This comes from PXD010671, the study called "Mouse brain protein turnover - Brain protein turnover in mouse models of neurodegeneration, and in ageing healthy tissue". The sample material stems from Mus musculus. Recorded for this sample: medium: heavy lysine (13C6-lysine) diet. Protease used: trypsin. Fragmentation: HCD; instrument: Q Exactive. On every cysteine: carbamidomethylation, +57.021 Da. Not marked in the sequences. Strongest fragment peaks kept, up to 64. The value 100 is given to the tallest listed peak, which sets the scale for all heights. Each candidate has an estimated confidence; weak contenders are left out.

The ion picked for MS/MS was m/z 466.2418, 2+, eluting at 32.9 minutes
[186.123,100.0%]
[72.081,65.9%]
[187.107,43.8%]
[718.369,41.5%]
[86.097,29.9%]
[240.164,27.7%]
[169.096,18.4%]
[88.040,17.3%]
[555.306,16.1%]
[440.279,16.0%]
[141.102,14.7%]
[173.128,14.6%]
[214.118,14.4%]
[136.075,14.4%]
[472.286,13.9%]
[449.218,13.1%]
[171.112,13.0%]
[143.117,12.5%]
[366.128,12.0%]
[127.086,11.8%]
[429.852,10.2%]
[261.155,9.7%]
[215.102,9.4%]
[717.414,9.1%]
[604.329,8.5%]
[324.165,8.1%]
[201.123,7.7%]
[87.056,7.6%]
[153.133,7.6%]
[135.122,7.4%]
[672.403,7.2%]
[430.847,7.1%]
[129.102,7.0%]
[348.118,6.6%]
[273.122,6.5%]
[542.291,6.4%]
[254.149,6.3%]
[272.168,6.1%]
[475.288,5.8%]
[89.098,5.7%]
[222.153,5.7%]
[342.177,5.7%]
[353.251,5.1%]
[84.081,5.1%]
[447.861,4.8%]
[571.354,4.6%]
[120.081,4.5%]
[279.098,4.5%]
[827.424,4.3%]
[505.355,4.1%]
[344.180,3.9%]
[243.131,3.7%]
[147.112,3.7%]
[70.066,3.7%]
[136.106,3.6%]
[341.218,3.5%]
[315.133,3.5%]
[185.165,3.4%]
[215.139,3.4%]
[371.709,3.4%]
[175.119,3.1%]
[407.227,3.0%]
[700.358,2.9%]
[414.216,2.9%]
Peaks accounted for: y1 +K[Label:13C(6)] at 153.133 | y2 +S at 240.164 | y3 +I at 353.251 | y4 +S at 440.279 | y5 +D at 555.306 | y6 +Y at 718.369 | b2 +NV at 214.118 | y1-H2O at 135.122 | y1-NH3 at 136.106 | y2-H2O at 222.153 | y6-H2O at 700.358 | a1 at 87.056 | a2 at 186.123 | int. SI-CO at 173.128 | int. SI at 201.123 | int. YD at 279.098 | int. YDS-H2O at 348.118 | int. YDS at 366.128 | V immonium at 72.081 | L/I immonium at 86.097 | D immonium at 88.040 | Y immonium at 136.075
Peptide call: NVYDSISK[Label:13C(6)]
Confidence: confident
Mods: a heavy SILAC label on K8
Theoretical neutral mass: 930.4754 Da
Precursor mass error: -6.8 ppm
Matched intensity: 57%
Observed mass: 930.469 Da
Order not fixed by the main ion series: N1-V2